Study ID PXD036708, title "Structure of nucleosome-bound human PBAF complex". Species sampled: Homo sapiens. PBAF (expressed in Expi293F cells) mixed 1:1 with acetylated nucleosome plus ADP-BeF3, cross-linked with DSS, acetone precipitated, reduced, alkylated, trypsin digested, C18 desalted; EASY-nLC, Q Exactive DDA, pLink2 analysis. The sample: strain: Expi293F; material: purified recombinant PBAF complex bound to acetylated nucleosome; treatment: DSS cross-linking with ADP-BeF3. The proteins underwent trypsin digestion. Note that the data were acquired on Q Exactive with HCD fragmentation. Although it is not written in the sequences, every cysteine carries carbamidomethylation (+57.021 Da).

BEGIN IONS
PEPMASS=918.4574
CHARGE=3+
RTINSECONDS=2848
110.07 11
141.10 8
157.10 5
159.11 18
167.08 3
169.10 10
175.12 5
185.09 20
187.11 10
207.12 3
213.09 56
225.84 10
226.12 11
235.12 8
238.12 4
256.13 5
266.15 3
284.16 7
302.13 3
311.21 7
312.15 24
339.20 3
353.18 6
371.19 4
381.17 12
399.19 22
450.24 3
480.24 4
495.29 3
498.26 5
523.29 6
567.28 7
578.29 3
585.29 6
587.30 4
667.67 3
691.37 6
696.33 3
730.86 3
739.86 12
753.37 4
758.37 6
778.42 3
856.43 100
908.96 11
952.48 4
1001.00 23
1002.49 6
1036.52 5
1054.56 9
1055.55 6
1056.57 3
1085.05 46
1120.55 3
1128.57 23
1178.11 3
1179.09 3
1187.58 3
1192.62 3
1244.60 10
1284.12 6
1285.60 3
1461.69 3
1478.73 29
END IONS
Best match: SVPDVSPAPSPAGIPHGSQTIGNHFQR
Probability correct: 99%
PTMs: none
Theoretical neutral mass: 2752.3681 Da
Precursor error: -6.4 ppm
Explained intensity: 88%
Stretches of unproven order: S1-V2, P11-I14, P15-H16, S18-I21, G22-N23, F25-Q26
Annotation: 175.12 = y1; 450.24 = y3; 587.30 = y4; 758.37 = y6; 1187.58 = y10; 1244.60 = y11; 1478.73 = y13; 739.86 = y13(2+); 908.96 = y17(2+); 952.48 = y18(2+); 1001.00 = y19(2+); 1036.52 = y20(2+); 1085.05 = y21(2+); 1128.57 = y22(2+); 1178.11 = y23(2+); 1284.12 = y25(2+); 856.43 = y25(3+); 187.11 = b2; 284.16 = b3; 399.19 = b4; 498.26 = b5; 585.29 = b6; 753.37 = b8; 1461.69 = y13-17; 730.86 = y13-18(2+); 169.10 = b2-18; 266.15 = b3-18; 381.17 = b4-18; 480.24 = b5-18; 567.28 = b6-18; 159.11 = a2; 371.19 = a4; 157.10 = int(SP-28); 167.08 = int(SP-18); 185.09 = int(SP); 207.12 = int(PH-28); 213.09 = int(PD); 226.12 = int(PAG); 235.12 = int(PH); 238.12 = int(SPA-18); 256.13 = int(SPA); 302.13 = int(DVS); 312.15 = int(VPD); 339.20 = int(PAGI); 353.18 = int(SPAP); 523.29 = int(PSPAGI); 110.07 = immonium H